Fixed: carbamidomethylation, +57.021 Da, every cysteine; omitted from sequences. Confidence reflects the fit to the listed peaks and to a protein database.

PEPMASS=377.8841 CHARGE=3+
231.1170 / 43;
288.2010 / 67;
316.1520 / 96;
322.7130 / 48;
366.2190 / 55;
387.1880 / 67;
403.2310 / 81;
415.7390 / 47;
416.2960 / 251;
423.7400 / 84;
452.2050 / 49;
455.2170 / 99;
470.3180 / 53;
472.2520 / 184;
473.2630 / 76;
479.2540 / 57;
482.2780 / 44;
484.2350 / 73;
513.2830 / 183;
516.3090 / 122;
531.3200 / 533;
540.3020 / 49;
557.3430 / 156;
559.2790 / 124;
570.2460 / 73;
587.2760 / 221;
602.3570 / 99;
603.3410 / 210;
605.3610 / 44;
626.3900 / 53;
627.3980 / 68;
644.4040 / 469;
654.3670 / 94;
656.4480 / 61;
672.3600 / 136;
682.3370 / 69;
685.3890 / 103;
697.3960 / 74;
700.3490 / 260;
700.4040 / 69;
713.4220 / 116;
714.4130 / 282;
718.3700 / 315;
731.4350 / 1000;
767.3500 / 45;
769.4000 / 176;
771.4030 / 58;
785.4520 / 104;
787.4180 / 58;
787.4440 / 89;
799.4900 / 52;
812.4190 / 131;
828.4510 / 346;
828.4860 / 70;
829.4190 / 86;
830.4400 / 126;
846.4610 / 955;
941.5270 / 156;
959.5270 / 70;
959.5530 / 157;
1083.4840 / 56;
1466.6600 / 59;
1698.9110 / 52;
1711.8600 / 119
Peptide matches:
1. TALDSLDRIK [0.99]
Calculated monoisotopic mass: 1130.6295 Da
Cleavages seen: 6 of 9
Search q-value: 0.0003
Residues whose order the peaks leave open: T1-A2, R8-K10
Peak annotations: 366.2190 -> y6 2+ | 416.2960 -> y3 | 423.7400 -> y7 2+ | 531.3200 -> y4 | 626.3900 -> y5-H2O | 644.4040 -> y5 | 713.4220 -> y6-H2O | 714.4130 -> y6-NH3 | 731.4350 -> y6 | 828.4510 -> y7-H2O | 829.4190 -> y7-NH3 | 846.4610 -> y7 | 941.5270 -> y8-H2O | 959.5530 -> y8

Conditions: Enzymatic digestion was performed using trypsin. The instrument was timsTOF Pro.